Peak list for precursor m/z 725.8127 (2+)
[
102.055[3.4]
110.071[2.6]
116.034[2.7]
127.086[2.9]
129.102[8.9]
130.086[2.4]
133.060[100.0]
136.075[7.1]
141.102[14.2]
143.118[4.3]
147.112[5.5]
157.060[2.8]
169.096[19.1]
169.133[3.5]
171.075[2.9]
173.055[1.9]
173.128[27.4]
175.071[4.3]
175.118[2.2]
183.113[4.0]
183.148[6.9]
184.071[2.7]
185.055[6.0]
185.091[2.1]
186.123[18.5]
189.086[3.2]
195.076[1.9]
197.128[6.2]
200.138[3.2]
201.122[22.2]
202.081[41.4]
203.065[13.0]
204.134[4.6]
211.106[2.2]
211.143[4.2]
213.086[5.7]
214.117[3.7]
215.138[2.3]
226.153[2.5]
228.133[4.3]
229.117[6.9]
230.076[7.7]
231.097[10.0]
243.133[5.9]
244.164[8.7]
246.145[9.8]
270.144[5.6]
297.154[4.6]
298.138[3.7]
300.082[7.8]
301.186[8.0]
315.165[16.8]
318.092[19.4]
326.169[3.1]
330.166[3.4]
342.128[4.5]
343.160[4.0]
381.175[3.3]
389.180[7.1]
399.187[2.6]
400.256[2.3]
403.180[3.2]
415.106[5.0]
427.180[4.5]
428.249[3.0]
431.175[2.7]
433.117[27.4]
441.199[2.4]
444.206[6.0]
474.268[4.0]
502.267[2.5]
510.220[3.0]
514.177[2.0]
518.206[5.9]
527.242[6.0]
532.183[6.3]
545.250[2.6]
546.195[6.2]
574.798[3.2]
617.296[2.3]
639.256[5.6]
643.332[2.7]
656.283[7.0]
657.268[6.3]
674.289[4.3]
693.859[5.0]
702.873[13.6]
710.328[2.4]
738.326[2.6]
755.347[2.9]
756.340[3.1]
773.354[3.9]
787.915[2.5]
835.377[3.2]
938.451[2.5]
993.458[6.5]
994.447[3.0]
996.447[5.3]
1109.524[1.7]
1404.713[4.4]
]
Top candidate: SNLETEVDSDDIN (prob. 99%)
Modifications: none; Precursor error: +0.1 ppm; Matched intensity: 45%; Bonds covered: 8 of 12; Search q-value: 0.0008; Order not fixed by the main ion series: S1-N2, D8-D11
Peak identities:
102.055: immonium E
116.034: y1-NH3
133.060: y1
184.071: b2-H2O
185.055: b2-NH3
202.081: b2
228.133: y2-H2O
229.117: y2-NH3
246.145: y2
297.154: b3-H2O
298.138: b3-NH3
300.082: int. DSD-H2O
315.165: b3
318.092: int. DSD
330.166: int. TEV
343.160: y3-H2O
427.180: b4-NH3
431.175: int. EVDS
433.117: int. DSDD
444.206: b4
527.242: b5-H2O
545.250: b5
546.195: y5-NH3
656.283: b6-H2O
657.268: b6-NH3
674.289: b6
755.347: b7-H2O
756.340: b7-NH3
773.354: b7

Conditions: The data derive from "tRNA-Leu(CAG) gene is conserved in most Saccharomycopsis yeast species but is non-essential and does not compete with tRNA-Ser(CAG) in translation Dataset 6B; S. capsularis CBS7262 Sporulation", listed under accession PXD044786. Sampled organism(s): Saccharomycopsis capsularis. The sample: strain: CBS7262; material: cells; treatment: sporulation conditions; medium: YM agar; time: 24 days at 25°C. Enzyme used for proteolysis: trypsin. These spectra were measured on Q Exactive. These are deconvoluted peaks, so an ion of higher charge, the precursor included, can appear at its 1+ m/z.